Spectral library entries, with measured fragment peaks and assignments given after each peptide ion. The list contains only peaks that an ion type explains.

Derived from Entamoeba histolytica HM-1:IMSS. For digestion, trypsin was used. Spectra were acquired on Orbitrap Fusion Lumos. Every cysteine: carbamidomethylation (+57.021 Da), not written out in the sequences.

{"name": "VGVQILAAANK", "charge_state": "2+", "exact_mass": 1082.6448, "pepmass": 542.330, "x": [129.102,130.086,147.113,157.097,256.166,261.155,285.155,332.192,384.224,403.229,474.268,587.351,700.435,811.462,828.493,984.584], "height": [999,215,436,334,223,257,192,166,156,222,434,693,584,190,342,222], "ann": ["a2+","y1-NH3+","y1+","b2+","b3+","y2+","int GVQ","y3+","b4+","y4+","y5+","y6+","y7+","y8-NH3+","y8+","y10+"]}
Match probability: 0.99

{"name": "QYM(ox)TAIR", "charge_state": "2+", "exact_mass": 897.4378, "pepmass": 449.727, "x": [101.071,136.076,158.092,175.119,264.135,271.177,274.119,275.103,286.176,288.203,359.240,422.138,433.211,440.721,442.277,460.288,543.324,589.314,607.323,706.389,770.389], "height": [240,780,103,768,202,82,187,118,110,288,617,271,74,720,238,999,739,77,376,177,97], "ann": ["a1+","imm. Y","y1-NH3+","y1+","a2+","y2-NH3+","b2-H2O+","b2-NH3+","int TAI","y2+","y3+","b3-NH3+","int M(ox)TAI","prec-H2O++","y4-H2O+","y4+","y5-CH4SO+","y5-H2O+","y5+","y6-CH4SO+","y6+"]}
Match probability: 0.99

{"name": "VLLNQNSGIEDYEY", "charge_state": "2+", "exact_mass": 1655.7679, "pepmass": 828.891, "x": [171.113,182.081,185.165,213.160,227.066,228.135,243.109,245.077,251.103,279.098,293.113,311.124,326.244,358.159,390.130,408.141,568.346,665.361,682.393,752.396,769.419,808.427,809.418,826.443,922.499,939.526,1068.563,1166.579,1183.594], "height": [70,506,224,289,105,63,243,145,295,137,999,74,70,59,62,112,117,67,84,56,54,59,161,161,109,130,52,111,278], "ann": ["int GI","y1+","a2+","b2+","int ED-H2O","int LN","int NQ","int ED","int DY-CO","int DY","y2-H2O+","y2+","b3+","int IED","int EDY-H2O","int EDY","b5+","b6-NH3+","b6+","b7-NH3+","b7+","b8-H2O+","b8-NH3+","b8+","b9-NH3+","b9+","b10+","b11-NH3+","b11+"]}
Match probability: 0.99

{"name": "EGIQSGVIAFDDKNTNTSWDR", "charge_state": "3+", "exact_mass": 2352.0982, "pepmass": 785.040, "x": [169.061,175.119,185.129,187.071,216.098,242.150,244.129,270.180,282.145,299.172,300.155,357.214,410.204,561.269,563.258,618.784,664.303,676.297,749.831,776.835,778.348,841.892,879.395,891.426,919.938,963.457,993.437,1018.474,1018.972,1027.483,1117.554,1121.532,1236.557,1351.586,1498.655,1569.693,1682.784], "height": [263,462,196,509,145,249,367,122,274,230,129,140,209,154,176,164,132,164,311,141,242,585,334,111,461,999,633,118,405,227,132,304,292,419,390,493,123], "ann": ["b2-H2O+","y1+","int IA","b2+","int QS","int IQ","int DK","int GVI","b3-H2O+","int GIQ","b3+","int SGVI","b4-H2O+","y9++","y4+","y10++","y5+","y11++","y12++","y13-NH3++","y6+","y14++","y7+","y15++","y16++","y17++","y8+","y18-H2O++","y18-NH3++","y18++","b11+","y9+","y10+","y11+","y12+","y13+","y14+"]}
Match probability: 0.99